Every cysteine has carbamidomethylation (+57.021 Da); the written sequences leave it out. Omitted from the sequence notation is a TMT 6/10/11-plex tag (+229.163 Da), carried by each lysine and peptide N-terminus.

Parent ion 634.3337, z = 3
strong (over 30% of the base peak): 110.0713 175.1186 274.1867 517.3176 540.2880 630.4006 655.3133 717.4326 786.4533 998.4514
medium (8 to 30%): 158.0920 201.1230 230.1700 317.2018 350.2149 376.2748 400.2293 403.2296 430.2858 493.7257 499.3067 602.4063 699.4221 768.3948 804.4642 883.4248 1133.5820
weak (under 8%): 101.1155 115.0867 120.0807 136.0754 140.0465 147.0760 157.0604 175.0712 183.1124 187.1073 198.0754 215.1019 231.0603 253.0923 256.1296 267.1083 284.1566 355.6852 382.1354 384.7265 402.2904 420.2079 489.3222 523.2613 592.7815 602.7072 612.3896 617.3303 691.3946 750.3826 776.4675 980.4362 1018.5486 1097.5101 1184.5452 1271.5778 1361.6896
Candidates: {"SLSISSVDDLDHEVR": "confident"}
Mods: only the fixed ones
Chemical formula: C77[13C]4H134N21[15N]O30
Monoisotopic mass: 1899.9741 Da
Error: +2.7 ppm
Intensity explained: 87%
Cleavages seen: 14 of 14
From protein: Uncharacterized protein (NEMVEDRAFT_v1g243073, A7S5V7)
Organism: Nematostella vectensis
Neutral mass: 1899.979 Da
Residues the ladder does not order: none
Annotated peaks: b3 (517.3176) | y4 (540.2880) | y8 (998.4514) | y1 (175.1186) | y2 (274.1867) | b4 (630.4006) | y5 (655.3133) | immonium H (110.0713) | b6-H2O (786.4533) | b5 (717.4326) | b6 (804.4642) | y7 (883.4248) | y6 (768.3948) | b3-H2O (499.3067) | b2 (430.2858) | intact tag (230.1700) | b5-H2O (699.4221) | internal-LS (201.1230) | y3 (403.2296) | b1 (317.2018) | a4 (602.4063) | b9 (1133.5820) | y1-NH3 (158.0920) | internal-SV (187.1073) | internal-DH (253.0923) | a6 (776.4675) | internal-HE (267.1083) | y10 (1184.5452) | b4-H2O (612.3896) | a2 (402.2904) | y11 (1271.5778) | y9 (1097.5101) | internal-DHE (382.1354) | internal-LS-H2O (183.1124) | y8-H2O (980.4362) | internal-SS-CO (147.0760) | a3 (489.3222) | internal-SS (175.0712) | internal-VD (215.1019) | y6-H2O (750.3826) | y4-NH3 (523.2613) | b11 (1361.6896) | y10²⁺ (592.7815) | internal-SS-H2O (157.0604) | internal-DD (231.0603)

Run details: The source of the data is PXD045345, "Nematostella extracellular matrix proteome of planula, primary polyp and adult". Material from Nematostella vectensis was analysed. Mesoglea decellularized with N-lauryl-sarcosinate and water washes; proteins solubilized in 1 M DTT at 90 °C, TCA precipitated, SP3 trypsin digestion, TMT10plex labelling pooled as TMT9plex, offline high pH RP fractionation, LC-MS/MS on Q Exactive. Conditions of this sample: material: decellularized mesoglea (extracellular matrix). The peptides come from proteins digested with trypsin. MS used: Q Exactive.